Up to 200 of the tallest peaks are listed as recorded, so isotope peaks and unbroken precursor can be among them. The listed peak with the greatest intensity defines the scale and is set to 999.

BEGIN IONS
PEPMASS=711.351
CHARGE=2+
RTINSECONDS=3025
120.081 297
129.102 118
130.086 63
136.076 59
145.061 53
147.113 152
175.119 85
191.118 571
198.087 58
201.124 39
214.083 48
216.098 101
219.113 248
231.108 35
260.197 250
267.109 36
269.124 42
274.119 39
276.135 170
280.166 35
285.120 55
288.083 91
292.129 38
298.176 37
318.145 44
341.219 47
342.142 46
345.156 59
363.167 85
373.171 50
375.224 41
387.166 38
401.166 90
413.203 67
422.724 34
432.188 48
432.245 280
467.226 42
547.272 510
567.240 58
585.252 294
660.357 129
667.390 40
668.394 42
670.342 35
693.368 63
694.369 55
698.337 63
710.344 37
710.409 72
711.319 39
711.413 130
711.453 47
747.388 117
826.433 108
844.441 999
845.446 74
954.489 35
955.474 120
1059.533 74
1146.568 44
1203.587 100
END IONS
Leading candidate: AFGSSQPSLN[+0.9840]GDIK
Reliability: 99%
Mods: deamidation on N10
Chemical formula: C61H96N16O23
Intensity explained: 82%
Protein: Neural cell adhesion molecule L1 (L1CAM, P32004)
Location: 1187-1200
Protein's organism: Homo sapiens
Neutral mass: 1420.687 Da
Stretches of unproven order: A1-F2, S5-Q6
Peak assignments: 120.081: imm(F), 129.102: y1-H2O, 130.086: y1-NH3, 145.061: int. GS, 147.113: y1, 191.118: a2, 198.087: int. SQ-H2O, 201.124: int. SL, 216.098: int. SQ, 219.113: b2, 260.197: y2, 274.119: int. FGS-H2O, 276.135: b3, 280.166: int. PSL-H2O, 288.083: int. N[+0.9840]GD, 292.129: int. FGS, 298.176: int. PSL, 345.156: b4-H2O, 363.167: b4, 373.171: int. SLN[+0.9840]G, 375.224: y3, 401.166: int. LN[+0.9840]GD, 413.203: int. PSLN[+0.9840], 422.724: y8²⁺, 432.188: b5-H2O, 432.245: y4, 547.272: y5, 585.252: int. PSLN[+0.9840]GD, 660.357: y6, 747.388: y7, 826.433: y8-H2O, 844.441: y8, 845.446: y8 M+1, 954.489: y9-H2O, 955.474: y9-NH3, 1059.533: y10, 1146.568: y11, 1203.587: y12

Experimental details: The analysed material came from Homo sapiens. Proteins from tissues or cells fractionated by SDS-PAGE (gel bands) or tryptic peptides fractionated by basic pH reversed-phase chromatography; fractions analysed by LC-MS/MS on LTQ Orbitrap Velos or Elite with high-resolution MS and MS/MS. The sample: clinical group: histologically normal; time: fetal; material: brain; extract: basic reversed-phase peptide fractionation; method: basic reversed-phase fractionation, LTQ Orbitrap Elite; fraction: 17. Proteins were digested with trypsin. Precursors were fragmented using HCD.